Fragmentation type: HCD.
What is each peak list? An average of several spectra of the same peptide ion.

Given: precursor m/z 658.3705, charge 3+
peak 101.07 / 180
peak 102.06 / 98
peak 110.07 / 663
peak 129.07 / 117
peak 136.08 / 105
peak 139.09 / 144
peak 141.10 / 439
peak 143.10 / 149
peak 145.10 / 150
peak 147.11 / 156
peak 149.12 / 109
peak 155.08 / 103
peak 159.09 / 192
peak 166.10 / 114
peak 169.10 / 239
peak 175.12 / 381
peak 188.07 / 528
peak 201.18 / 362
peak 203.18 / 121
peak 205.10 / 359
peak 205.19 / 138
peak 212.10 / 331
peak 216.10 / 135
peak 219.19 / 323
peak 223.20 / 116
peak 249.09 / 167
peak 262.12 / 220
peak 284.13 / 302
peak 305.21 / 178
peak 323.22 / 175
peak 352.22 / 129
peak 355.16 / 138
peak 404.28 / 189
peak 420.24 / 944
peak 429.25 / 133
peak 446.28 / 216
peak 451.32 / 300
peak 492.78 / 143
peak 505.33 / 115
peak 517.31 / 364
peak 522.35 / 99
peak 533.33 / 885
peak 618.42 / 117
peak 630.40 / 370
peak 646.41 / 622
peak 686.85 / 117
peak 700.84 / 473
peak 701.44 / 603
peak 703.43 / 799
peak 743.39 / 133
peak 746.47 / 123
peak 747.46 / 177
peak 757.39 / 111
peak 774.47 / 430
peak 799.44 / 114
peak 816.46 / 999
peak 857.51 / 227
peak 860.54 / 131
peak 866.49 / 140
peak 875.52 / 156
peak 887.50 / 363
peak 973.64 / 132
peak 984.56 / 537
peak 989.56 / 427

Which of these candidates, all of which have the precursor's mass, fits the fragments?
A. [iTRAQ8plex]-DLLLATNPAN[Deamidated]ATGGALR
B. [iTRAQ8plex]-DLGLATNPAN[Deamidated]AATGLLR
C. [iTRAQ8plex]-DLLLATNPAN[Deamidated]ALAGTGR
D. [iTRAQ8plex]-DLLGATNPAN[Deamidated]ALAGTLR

D
Compare the matched b and y ions: 4 for A, 13 for B, 4 for C and 16 for D.

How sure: 99%
Matched peaks: 101.07 is int(GA-28), 129.07 is int(GA), 141.10 is int(PA-28), 169.10 is int(PA), 175.12 is y1, 212.10 is int(NP), 216.10 is int(TN), 284.13 is int(PAN[Deamidated]), 305.21 is cleaved tag, 355.16 is int(PAN[Deamidated]A), 420.24 is b1, 429.25 is y4-17, 446.28 is y4, 492.78 is y10(2+), 505.33 is a2, 517.31 is y5, 533.33 is b2, 618.42 is a3, 630.40 is y6, 646.41 is b3, 701.44 is y7, 703.43 is b4, 746.47 is a5, 774.47 is b5, 799.44 is y8-17, 816.46 is y8, 857.51 is b6-18, 875.52 is b6, 887.50 is y9, 984.56 is y10, 989.56 is b7